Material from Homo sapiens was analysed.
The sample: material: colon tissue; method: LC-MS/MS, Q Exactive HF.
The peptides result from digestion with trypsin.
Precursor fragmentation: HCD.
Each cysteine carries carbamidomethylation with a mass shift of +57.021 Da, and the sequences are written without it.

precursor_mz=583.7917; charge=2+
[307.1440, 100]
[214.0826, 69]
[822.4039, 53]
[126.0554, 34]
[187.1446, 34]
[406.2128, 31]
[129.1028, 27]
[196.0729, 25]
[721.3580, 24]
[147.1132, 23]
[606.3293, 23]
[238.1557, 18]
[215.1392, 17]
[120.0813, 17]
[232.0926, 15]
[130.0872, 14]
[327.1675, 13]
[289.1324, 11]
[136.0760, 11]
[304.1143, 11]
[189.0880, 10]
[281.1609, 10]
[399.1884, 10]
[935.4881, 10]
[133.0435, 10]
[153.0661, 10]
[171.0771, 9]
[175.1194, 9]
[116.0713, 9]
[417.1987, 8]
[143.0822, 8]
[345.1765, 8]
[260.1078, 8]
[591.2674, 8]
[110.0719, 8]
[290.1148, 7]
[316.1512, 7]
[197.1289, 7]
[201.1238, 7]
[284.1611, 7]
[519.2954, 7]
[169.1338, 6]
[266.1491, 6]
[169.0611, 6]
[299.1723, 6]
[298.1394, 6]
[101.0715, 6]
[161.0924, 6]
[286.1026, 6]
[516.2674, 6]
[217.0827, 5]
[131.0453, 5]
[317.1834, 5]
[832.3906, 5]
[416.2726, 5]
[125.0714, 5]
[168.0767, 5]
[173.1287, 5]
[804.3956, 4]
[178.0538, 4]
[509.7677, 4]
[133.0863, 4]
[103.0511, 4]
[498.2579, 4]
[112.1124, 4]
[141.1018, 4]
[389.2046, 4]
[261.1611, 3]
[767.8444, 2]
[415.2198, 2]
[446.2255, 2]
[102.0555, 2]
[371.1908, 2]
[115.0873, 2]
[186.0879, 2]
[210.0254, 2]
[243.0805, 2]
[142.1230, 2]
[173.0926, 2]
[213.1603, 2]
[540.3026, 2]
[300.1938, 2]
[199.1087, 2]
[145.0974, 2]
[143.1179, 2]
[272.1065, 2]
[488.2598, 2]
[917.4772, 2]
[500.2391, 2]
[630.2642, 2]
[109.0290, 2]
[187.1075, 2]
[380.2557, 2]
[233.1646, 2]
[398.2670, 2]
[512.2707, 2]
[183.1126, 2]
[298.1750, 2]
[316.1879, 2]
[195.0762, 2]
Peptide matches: {"(+43.01)-STLTDSLVCK": "99%"}
Modifications: carbamylation on the N-terminus
Calculated mass: 1165.5649 Da
Precursor error: +3.4 ppm
Source protein: Elongation factor 2 (EEF2, P13639)
Species: Homo sapiens
What each peak is: a1 = 103.0511; y1-18 = 129.1028; y1-17 = 130.0872; b1 = 131.0453; Imm-C(cam) = 133.0435; y1 = 147.1132; int SL-28 = 173.1287; int SL-18 = 183.1126; int TL-28 = 187.1446; int TD-28 = 189.0880; int TL-18 = 197.1289; int SL = 201.1238; int LV = 213.1603; b2-18 = 214.0826; int TL = 215.1392; int TD = 217.0827; b2 = 232.0926; int VC = 260.1078; int TDS-18 = 286.1026; y2-18 = 289.1324; y2-17 = 290.1148; int DSL-18 = 298.1394; int TLT-18 = 298.1750; int SLV = 300.1938; int TDS = 304.1143; y2 = 307.1440; int DSL = 316.1512; int TLT = 316.1879; a3 = 317.1834; b3-18 = 327.1675; b3 = 345.1765; y3 = 406.2128; int DSLV = 415.2198; int LTDS = 417.1987; b4 = 446.2255; y9-18^2 = 509.7677; y4 = 519.2954; y5 = 606.3293; y6 = 721.3580; y7-18 = 804.3956; y7 = 822.4039; y8-18 = 917.4772; y8 = 935.4881